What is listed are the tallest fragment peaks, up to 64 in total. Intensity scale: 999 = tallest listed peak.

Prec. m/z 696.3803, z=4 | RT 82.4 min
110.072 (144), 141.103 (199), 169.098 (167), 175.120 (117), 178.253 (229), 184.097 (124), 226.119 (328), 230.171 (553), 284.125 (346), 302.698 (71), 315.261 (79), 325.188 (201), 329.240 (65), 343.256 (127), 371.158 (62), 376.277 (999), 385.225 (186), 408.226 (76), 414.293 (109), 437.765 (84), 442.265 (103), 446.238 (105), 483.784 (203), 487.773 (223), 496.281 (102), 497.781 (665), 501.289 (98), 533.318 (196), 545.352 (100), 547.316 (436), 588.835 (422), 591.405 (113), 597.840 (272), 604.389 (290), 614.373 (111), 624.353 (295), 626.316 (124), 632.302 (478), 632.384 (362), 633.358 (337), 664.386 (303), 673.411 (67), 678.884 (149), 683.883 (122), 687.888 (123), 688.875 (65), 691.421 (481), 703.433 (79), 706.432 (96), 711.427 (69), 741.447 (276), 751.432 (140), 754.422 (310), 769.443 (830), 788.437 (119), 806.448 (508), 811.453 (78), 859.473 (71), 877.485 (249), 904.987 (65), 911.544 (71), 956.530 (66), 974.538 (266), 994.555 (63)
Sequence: [TMT6plex]-LTTSHPQVTAELVSDPADSK[Succinyl]K[TMT6plex], fairly high, 90%
Mods: a TMT 6/10/11-plex tag on the N-terminus, succinylation on K20 and a TMT 6/10/11-plex tag on K21; Elemental formula: C115[13C]8H202N28[15N]2O42; Calculated mass: 2781.4802 Da; Precursor mass error: +4.3 ppm; Explained intensity: 76%; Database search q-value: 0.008; Protein match: Putative cell wall binding repeat 2-containing protein (Dhaf_4483, B8FWI6); Protein positions: 564-584; Order not shown by the fragments: P6-Q7, E11-L12, V13-D15
Explained peaks:
y1 376.277
b5 769.443
b7++ 497.781
intact tag 230.171
y4 806.448
y3 691.421
b8++ 547.316
b9-H2O++ 588.835
b4 632.384
int DPA 284.125
b10++ 633.358
int PQ 226.119
b12++ 754.422
b10-H2O++ 624.353
y2 604.389
a5 741.447
b9++ 597.840
y6 974.538
y5 877.485
y6++ 487.773
int PQV 325.188
int PA-CO 141.103
b5++ 385.225
int PA 169.098
Imm-H 110.072
b5-H2O 751.432
b1 343.256
int PQVTAE 626.316
y4-H2O 788.437
b4-H2O 614.373
b3 545.352
a1 315.261
y2++ 302.698
y5-H2O 859.473
y3-H2O 673.411
y6-H2O 956.530
b15++ 904.987
b11-H2O++ 688.875
b7 994.555
int SDPA 371.158

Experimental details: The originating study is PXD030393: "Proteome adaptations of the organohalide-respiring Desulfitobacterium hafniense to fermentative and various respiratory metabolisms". The biological source of the sample is Desulfitobacterium hafniense DCB-2. Sample conditions: strain: DCB-2; material: cells; extract: OFF-Gel peptide fraction; fraction: 01. For digestion, trypsin was used. Acquisition: HCD on Orbitrap Fusion Lumos.